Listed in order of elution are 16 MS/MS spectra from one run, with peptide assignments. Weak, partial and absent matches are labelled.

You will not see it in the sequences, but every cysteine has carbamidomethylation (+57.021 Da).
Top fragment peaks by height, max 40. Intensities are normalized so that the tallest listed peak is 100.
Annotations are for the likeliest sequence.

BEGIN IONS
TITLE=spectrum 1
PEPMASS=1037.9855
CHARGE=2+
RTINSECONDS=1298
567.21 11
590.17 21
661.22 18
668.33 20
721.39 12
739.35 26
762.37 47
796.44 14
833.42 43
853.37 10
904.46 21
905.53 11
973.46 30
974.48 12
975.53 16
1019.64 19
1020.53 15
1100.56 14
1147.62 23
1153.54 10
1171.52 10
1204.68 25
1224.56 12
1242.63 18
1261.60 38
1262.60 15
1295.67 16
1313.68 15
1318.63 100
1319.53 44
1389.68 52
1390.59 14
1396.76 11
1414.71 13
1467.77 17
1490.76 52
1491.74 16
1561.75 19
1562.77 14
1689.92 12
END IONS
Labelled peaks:
b8-H2O 567.21
y6 590.17
y7 661.22
b9-H2O 668.33
b10-H2O 739.35
y8 762.37
b11-H2O 796.44
y9 833.42
b12-H2O 853.37
y10 904.46
y10 13C 905.53
y11 975.53
b15 1100.56
y13 1147.62
b16-H2O 1153.54
b16 1171.52
y14 1204.68
b17-H2O 1224.56
b17 1242.63
y15 1261.60
y15 13C 1262.60
b18-H2O 1295.67
b18 1313.68
y16 1318.63
y16 13C 1319.53
y17 1389.68
y17 13C 1390.59
b19-H2O 1396.76
b19 1414.71
b20-H2O 1467.77
y18 1490.76
y18 13C 1491.74
y19 1561.75
y19 13C 1562.77
y21 1689.92
Likeliest peptide: AAATAGAATAGGGGDAAATAGADEAK - near certain, 99%
Molecular formula: C82H135N27O36
Bonds covered: 14 of 25
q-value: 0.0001
Neutral mass: 2073.956 Da

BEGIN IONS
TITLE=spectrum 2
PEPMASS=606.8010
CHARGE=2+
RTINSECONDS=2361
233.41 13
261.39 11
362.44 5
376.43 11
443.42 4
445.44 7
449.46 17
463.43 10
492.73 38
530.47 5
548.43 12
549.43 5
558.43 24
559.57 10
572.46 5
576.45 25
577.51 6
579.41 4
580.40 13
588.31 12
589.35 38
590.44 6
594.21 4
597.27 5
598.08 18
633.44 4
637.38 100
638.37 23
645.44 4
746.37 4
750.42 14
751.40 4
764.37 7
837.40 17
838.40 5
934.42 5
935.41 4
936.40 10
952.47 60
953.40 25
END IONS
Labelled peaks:
a2 233.41
b2 261.39
y3 362.44
b3 376.43
b4-H2O 445.44
y4 449.46
b4 463.43
a5 548.43
b5-H2O 558.43
b5-H2O 13C 559.57
b5 576.45
b5 13C 577.51
y5 580.40
prec-H2O++ 598.08
b6 633.44
y6 637.38
y6 13C 638.37
b7-H2O 746.37
y7 750.42
y7 13C 751.40
b7 764.37
y8 837.40
y8 13C 838.40
y9-H2O 934.42
y9 952.47
y9 13C 953.40
Likeliest peptide: FLDSIGMSNTK - near certain, 99%
Molecular formula: C52H85N13O18S
Bonds covered: 7 of 10
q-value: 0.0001
Neutral mass: 1211.587 Da

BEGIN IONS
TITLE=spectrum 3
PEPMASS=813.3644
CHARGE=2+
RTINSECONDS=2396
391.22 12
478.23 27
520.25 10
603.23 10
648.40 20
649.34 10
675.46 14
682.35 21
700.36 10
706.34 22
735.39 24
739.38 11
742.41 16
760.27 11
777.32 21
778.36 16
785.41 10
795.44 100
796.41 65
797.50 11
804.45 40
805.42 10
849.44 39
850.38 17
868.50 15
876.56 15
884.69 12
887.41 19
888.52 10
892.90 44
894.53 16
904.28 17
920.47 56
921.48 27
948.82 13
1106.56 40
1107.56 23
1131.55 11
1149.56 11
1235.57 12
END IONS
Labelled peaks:
y3 or b3 391.22
y4 478.23
b4 520.25
y6 648.40
y6 13C 649.34
y12++ 675.46
b5 706.34
y7 735.39
b6-NH3 760.27
b6 777.32
prec-H2O++ 804.45
y8 849.44
y8 13C 850.38
y9 920.47
y9 13C 921.48
y10 1106.56
y10 13C 1107.56
b10-NH3 1131.55
y11 or b11 1235.57
Likeliest peptide: FENEWANSGLSSER - near certain, 99%
Molecular formula: C69H100N20O26
Bonds covered: 7 of 13
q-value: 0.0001
Neutral mass: 1624.714 Da

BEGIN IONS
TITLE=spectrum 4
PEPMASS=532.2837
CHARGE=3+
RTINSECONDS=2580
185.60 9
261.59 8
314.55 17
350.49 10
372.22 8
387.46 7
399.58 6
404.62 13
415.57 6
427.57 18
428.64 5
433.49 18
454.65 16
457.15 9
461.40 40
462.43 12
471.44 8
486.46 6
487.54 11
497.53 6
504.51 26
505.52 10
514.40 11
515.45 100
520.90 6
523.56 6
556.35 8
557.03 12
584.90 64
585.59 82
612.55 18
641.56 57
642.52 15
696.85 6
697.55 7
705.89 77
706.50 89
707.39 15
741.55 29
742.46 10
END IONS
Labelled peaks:
b3 314.55
b4 or b9++ 427.57
y8++ 457.15
y9++ 520.90
y11++ 584.90
y12++ 641.56
y13++ 705.89
y14++ 741.55
Likeliest peptide: LAELGAQVAHMAEVR - near certain, 99%
Molecular formula: C68H115N21O21S
Bonds covered: 6 of 14
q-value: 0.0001
Neutral mass: 1593.829 Da

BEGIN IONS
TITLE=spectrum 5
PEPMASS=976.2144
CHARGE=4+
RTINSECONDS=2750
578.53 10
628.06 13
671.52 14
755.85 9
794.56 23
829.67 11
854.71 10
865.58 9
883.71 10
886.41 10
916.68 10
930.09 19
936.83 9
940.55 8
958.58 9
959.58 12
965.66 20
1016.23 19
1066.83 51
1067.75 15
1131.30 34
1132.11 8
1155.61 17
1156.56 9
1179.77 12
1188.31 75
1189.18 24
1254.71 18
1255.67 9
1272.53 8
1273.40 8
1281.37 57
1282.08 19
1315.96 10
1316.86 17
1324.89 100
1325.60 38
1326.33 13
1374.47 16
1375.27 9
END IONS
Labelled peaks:
b11++ 578.53
b12++ 628.06
b13++ 671.52
y16++ 794.56
y25+++ 854.71
y18++ 865.58
y26+++ 883.71
y27+++ 916.68
y19++ 930.09
b8 940.55
y20++ 965.66
y21++ 1016.23
y22++ 1066.83
y23++ 1131.30
b11 1155.61
b11 13C 1156.56
y24++ 1188.31
b12 1254.71
b12 13C 1255.67
y25++ 1281.37
y26++ 1324.89
y27++ 1374.47
Likeliest peptide: WLHFTPSASGAVSWNETTAEAAGAADDSSHSTVSKPTK - very likely, 90%
Molecular formula: C169H253N47O60
Bonds covered: 12 of 37
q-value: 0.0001
Neutral mass: 3900.828 Da

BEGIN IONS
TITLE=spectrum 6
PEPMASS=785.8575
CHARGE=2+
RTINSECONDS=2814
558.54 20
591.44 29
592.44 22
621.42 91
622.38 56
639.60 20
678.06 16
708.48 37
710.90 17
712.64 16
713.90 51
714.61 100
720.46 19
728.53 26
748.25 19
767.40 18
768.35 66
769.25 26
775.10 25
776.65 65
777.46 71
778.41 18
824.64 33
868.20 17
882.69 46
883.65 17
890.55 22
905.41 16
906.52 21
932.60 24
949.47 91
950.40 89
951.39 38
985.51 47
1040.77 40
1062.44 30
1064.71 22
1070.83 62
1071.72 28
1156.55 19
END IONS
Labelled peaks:
y5 621.42
y6 720.46
prec-H2O++ 776.65
y7 777.46
y7 13C 778.41
y8 890.55
b9-H2O 932.60
Likeliest peptide: MMEAAM[Oxidation]LGVPYEGR - toss-up, 55%; M[Oxidation]MEAAMLGVPYEGR - long shot, 30%; MM[Oxidation]EAAMLGVPYEGR - long shot, 5%
The fragments leave the site open.
Neutral mass: 1569.700 Da

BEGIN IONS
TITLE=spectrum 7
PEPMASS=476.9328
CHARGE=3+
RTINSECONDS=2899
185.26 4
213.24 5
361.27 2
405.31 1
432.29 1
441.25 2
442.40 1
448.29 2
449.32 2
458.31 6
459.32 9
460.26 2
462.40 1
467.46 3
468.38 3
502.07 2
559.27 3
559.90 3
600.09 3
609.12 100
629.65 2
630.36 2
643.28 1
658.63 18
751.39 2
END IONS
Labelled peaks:
a2 185.26
y10++ 609.12
y11++ 658.63
Likeliest peptide: IVVDTVVDYLHR - very likely, 90%
Molecular formula: C65H105N17O19
Bonds covered: 2 of 11
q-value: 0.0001
Neutral mass: 1427.777 Da

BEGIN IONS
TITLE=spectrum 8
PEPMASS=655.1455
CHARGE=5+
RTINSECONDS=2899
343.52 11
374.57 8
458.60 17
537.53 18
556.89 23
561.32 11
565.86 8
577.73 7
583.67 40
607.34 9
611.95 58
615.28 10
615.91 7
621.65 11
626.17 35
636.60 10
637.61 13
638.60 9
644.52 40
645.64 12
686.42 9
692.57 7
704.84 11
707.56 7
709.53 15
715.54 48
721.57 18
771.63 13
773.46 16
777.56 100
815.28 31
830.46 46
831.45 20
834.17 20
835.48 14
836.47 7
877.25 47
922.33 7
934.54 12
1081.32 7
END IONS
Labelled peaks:
y3 343.52
y4 458.60
b15+++ 577.73
b11++ 607.34
b16+++ 615.28
y5 644.52
y5 13C 645.64
y14++ 715.54
y6 773.46
b22+++ 777.56
y7 830.46
y7 13C 831.45
b24+++ 834.17
b25+++ 877.25
b16++ 922.33
b20++ 1081.32
Likeliest peptide: FIVPHHVTKPGQQLFLSGSSPALGEWDPAR - very likely, 90%
Molecular formula: C151H227N41O41
Bonds covered: 10 of 29
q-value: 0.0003
Neutral mass: 3270.691 Da

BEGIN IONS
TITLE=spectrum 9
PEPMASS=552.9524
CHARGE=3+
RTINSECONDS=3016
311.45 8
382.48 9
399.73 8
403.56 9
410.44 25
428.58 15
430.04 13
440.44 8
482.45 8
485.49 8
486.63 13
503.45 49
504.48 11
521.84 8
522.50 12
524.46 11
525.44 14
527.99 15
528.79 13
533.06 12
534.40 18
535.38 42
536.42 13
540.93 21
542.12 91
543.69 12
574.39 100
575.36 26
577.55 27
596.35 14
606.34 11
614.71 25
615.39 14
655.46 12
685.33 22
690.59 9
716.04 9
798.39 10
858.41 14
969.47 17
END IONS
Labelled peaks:
b7++ 399.73
b8++ 428.58
y9++ 430.04
b9++ 485.49
y10++ 486.63
y5 503.45
y5 13C 504.48
y11++ 521.84
b10-H2O++ 533.06
b10++ 542.12
y6 574.39
y6 13C 575.36
b11++ 577.55
b5-H2O 596.35
b6 685.33
b7 798.39
y9 858.41
b9 969.47
Likeliest peptide: EQAVWALGNIAGDSPK picked at isotope +1 - very likely, 90%
Molecular formula: C73H114N20O24
Bonds covered: 7 of 15
Neutral mass: 1655.835 Da (M+1 peak)

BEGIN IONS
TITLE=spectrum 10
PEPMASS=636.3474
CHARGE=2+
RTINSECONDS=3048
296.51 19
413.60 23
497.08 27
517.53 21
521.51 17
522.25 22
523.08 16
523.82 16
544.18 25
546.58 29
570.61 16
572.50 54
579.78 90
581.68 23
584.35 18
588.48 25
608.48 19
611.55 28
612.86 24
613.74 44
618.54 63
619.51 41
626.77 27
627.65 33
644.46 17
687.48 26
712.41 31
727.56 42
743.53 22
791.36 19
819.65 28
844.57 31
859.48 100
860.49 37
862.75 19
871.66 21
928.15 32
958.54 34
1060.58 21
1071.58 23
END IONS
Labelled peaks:
y10++ 579.78
prec-H2O++ 627.65
y6 712.41
y7 859.48
y7 13C 860.49
y8 958.54
y9 1071.58
Likeliest peptide: ISLVFTSTFEK - near certain, 99%
Molecular formula: C60H94N12O18
Bonds covered: 5 of 10
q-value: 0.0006
Neutral mass: 1270.680 Da

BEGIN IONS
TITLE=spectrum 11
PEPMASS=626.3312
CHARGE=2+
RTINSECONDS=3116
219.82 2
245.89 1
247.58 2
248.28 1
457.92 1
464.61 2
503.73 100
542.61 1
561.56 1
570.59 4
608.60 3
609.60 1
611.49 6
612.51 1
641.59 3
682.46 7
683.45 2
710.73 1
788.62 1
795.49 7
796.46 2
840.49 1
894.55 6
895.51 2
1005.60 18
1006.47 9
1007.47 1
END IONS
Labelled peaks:
y8++ 503.73
b5 570.59
y4 611.49
y4 13C 612.51
b6 641.59
y5 682.46
y5 13C 683.45
y6 795.49
y6 13C 796.46
y8 1005.60
y8 13C 1006.47
Likeliest peptide: FVPIIAFECR - near certain, 99%
Molecular formula: C59H90N14O14S
Bonds covered: 4 of 9
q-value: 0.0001
Neutral mass: 1250.648 Da

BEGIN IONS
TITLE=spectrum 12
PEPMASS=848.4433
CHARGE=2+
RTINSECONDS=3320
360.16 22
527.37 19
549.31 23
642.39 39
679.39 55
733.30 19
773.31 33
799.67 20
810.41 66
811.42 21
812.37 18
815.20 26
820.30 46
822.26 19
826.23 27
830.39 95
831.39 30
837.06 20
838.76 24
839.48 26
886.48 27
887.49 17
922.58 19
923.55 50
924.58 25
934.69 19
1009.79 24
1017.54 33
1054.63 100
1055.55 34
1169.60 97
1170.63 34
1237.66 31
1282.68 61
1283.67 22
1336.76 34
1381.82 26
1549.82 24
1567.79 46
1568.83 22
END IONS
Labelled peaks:
y4 360.16
b5 527.37
b6 642.39
y7 679.39
b7 773.31
y8 810.41
y8 13C 811.42
prec-H2O++ 839.48
b8 886.48
b8 13C 887.49
y9 923.55
y9 13C 924.58
b9 1017.54
y10 1054.63
y10 13C 1055.55
y11 1169.60
y11 13C 1170.63
b11 1237.66
y12 1282.68
y12 13C 1283.67
b12 1336.76
y13 1381.82
b15 1549.82
y15 1567.79
y15 13C 1568.83
Likeliest peptide: KGEVLDMLMGYVGGVK - near certain, 99%
Molecular formula: C75H126N18O22S2
Bonds covered: 11 of 15
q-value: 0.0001
Neutral mass: 1694.872 Da

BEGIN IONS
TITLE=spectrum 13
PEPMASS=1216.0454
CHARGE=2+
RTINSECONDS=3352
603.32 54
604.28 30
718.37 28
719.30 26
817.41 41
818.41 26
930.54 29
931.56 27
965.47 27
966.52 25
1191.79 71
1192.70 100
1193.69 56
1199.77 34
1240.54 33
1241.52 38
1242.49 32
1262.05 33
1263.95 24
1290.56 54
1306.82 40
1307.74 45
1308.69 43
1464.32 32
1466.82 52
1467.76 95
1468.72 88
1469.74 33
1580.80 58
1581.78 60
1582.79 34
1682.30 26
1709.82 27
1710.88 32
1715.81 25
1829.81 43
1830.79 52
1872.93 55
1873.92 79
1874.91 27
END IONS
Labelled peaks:
y4 603.32
y5 718.37
y6 817.41
y6 13C 818.41
y7 930.54
b9 965.47
y9 1191.79
b11 1240.54
y10 1306.82
y11 1466.82
Likeliest peptide: SKGDGDYEICDNFIVDEWLR - very likely, 90%
Molecular formula: C106H155N27O37S
Bonds covered: 7 of 19
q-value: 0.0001
Neutral mass: 2430.076 Da

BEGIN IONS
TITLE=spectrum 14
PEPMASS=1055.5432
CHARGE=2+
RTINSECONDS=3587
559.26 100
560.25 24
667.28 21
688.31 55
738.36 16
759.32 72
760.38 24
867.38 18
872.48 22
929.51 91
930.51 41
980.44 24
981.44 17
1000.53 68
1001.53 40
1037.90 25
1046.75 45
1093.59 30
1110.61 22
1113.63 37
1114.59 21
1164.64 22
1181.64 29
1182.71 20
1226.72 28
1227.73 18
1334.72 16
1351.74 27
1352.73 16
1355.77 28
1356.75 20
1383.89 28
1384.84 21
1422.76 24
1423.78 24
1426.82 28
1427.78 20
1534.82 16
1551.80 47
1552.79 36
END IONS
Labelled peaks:
y5 559.26
y5 13C 560.25
b8-NH3 667.28
y6 688.31
b9-NH3 738.36
y7 759.32
y7 13C 760.38
b10-NH3 867.38
y8 872.48
y9 929.51
y9 13C 930.51
b11-NH3 980.44
b11-NH3 13C 981.44
y10 1000.53
y10 13C 1001.53
prec-H2O++ 1046.75
b12-NH3 1093.59
b12 1110.61
y11 1113.63
y11 13C 1114.59
b13-NH3 1164.64
b13 1181.64
b13 13C 1182.71
y12 1226.72
y12 13C 1227.73
b15-NH3 1334.72
b15 1351.74
b15 13C 1352.73
y13 1355.77
y13 13C 1356.75
b16 1422.76
b16 13C 1423.78
y14 1426.82
y14 13C 1427.78
b17-NH3 1534.82
b17 1551.80
b17 13C 1552.79
Likeliest peptide: QEGAAGGLAELLAGLAEPAESR - very likely, 90%
Molecular formula: C89H148N26O33
Bonds covered: 10 of 21
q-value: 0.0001
Neutral mass: 2109.072 Da

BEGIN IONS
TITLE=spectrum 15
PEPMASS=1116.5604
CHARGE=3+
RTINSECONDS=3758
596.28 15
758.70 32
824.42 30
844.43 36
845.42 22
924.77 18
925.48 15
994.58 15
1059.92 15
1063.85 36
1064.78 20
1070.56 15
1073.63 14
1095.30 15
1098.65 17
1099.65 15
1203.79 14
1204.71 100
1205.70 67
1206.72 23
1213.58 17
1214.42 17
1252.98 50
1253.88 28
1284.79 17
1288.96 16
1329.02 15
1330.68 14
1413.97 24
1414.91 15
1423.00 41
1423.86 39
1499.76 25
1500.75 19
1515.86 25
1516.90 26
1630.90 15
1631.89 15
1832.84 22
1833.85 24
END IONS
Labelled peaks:
y6 596.28
y15++ 758.70
y8 824.42
b8 844.43
b8 13C 845.42
y10 994.58
b20-H2O++ 1063.85
y12 1204.71
y12 13C 1205.70
b23++ 1213.58
y24++ 1252.98
y28-H2O++ 1413.97
y28++ 1423.00
b14 1499.76
b14 13C 1500.75
y15 1515.86
y15 13C 1516.90
y16 1630.90
y16 13C 1631.89
b17 1832.84
b17 13C 1833.85
Likeliest peptide: EFQVPATAPDWSAVFADPTLPLAVDIGSGYGR - very likely, 90%
Molecular formula: C154H227N37O47
Bonds covered: 10 of 31
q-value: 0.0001
Neutral mass: 3346.659 Da

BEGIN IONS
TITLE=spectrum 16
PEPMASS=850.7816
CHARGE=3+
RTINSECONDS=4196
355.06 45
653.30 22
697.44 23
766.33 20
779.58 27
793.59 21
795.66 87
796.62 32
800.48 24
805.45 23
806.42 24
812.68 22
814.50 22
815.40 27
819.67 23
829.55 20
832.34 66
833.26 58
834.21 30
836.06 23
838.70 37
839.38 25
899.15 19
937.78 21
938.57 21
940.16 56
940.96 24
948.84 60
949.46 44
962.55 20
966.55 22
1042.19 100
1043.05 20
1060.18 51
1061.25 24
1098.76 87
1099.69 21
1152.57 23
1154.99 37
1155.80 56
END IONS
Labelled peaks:
b3 355.06
y5 653.30
y12++ 697.44
y6 766.33
y14++ 812.68
b15-H2O++ 819.67
y17++ 948.84
y8 966.55
y18++ 1042.19
y19++ 1098.76
y10 1152.57
y20++ 1154.99
Likeliest peptide: QLILWTTADDLKADAEIMTVFR - very likely, 90%
Molecular formula: C115H184N28O35S
Bonds covered: 10 of 21
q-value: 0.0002
Neutral mass: 2549.323 Da

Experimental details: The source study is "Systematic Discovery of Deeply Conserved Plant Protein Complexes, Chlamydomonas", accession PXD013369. Biological source: Chlamydomonas reinhardtii. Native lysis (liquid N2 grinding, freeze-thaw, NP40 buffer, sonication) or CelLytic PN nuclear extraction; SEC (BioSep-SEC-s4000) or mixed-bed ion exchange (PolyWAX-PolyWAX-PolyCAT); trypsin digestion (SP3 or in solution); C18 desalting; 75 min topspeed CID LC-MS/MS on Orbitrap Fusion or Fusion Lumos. Experimental condition: run type: fraction series; material: whole cells; fraction: 50. The proteins underwent trypsin digestion. Acquired with CID fragmentation. MS2 resolution: low (0.5 m/z tolerance).